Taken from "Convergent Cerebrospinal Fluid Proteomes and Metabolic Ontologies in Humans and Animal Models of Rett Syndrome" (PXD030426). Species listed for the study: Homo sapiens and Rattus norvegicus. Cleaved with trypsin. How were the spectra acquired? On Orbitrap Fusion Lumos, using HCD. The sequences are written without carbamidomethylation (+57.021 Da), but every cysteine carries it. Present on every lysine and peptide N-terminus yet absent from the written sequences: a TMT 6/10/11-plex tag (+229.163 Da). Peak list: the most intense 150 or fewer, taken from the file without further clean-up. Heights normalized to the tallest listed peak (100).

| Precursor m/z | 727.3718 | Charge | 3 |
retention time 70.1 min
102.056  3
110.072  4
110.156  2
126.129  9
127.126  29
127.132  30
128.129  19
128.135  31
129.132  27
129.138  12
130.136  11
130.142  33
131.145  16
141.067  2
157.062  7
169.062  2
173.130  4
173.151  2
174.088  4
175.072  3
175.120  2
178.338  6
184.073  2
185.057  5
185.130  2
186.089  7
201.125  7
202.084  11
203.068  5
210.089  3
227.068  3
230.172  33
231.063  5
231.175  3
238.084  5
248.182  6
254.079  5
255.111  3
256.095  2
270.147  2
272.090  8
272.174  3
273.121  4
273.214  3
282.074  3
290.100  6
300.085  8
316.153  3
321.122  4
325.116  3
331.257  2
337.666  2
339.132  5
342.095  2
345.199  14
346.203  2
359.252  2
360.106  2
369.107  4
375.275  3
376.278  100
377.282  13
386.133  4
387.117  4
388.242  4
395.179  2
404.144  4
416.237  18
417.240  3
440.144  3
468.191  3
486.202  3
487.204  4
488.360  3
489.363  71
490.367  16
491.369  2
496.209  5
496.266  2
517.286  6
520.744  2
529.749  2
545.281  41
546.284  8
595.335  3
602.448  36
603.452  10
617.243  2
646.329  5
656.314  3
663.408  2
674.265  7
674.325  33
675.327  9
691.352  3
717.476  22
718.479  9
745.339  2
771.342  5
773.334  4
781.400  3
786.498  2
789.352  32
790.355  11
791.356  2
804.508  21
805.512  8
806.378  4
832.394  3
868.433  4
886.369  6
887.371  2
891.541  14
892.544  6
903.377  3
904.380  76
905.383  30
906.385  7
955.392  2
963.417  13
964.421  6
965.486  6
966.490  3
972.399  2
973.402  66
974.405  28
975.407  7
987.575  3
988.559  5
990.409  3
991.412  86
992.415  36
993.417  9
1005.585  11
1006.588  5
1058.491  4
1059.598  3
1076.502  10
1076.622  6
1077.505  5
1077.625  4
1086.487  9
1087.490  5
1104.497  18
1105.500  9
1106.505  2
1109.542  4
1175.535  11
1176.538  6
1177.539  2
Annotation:
imm E 102.06
reporter 126.13
reporter 127.13
reporter 127.13
reporter 128.13
reporter 128.14
reporter 129.13
reporter 129.14
reporter 130.14
reporter 130.14
reporter 131.15
internal SS-18 157.06
internal SL-28 173.13
internal NS-28 174.09
internal SS 175.07
internal NS-18 184.07
internal DS-18 185.06
internal LA 185.13
internal AN 186.09
internal SL 201.13
internal NS 202.08
internal DS 203.07
intact tag 230.17
internal DD 231.06
intact tag+i 231.18
internal ANS-18 255.11
internal SSD-18 272.09
internal ANS 273.12
internal SSD 290.10
internal DSL 316.15
internal EDD-18 342.10
b1 345.20
b1+i 346.20
y1-17 359.25
internal EDD 360.11
y1 376.28
y1+i 377.28
a2 388.24
internal NSSD 404.14
b2 416.24
b2+i 417.24
y2 489.36
y2+i 490.37
y2+2i 491.37
a3 517.29
b3 545.28
b3+i 546.28
y3 602.45
y3+i 603.45
a4 646.33
b4-18 656.31
b4 674.33
b4+i 675.33
y4 717.48
y4+i 718.48
b5-18 771.34
y5-18 786.50
b5 789.35
b5+i 790.36
b5+2i 791.36
y5 804.51
y5+i 805.51
b6-18 886.37
b6-18+i 887.37
y6 891.54
y6+i 892.54
b6 904.38
b6+i 905.38
b6+2i 906.39
a7 963.42
a7+i 964.42
b7-18 973.40
b7-18+i 974.41
b7-18+2i 975.41
y7-18 987.58
y7-17 988.56
b7 991.41
b7+i 992.42
b7+2i 993.42
y7 1005.59
y7+i 1006.59
y8-17 1059.60
a8 1076.50
y8 1076.62
a8+i 1077.51
y8+i 1077.63
b8-18 1086.49
b8-18+i 1087.49
b8 1104.50
b8+i 1105.50
b8+2i 1106.51
b9 1175.54
b9+i 1176.54
b9+2i 1177.54
Proposed sequence: DAEEDDSLANSSDLLK
Assignment confidence: high
Calculated monoisotopic mass: 2179.0898 Da
Precursor error: +1.7 ppm
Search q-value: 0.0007
Protein match: Proenkephalin-A (PENK, P01210)
Organism: Homo sapiens
Measured neutral mass: 2179.094 Da
Stretches of unproven order: none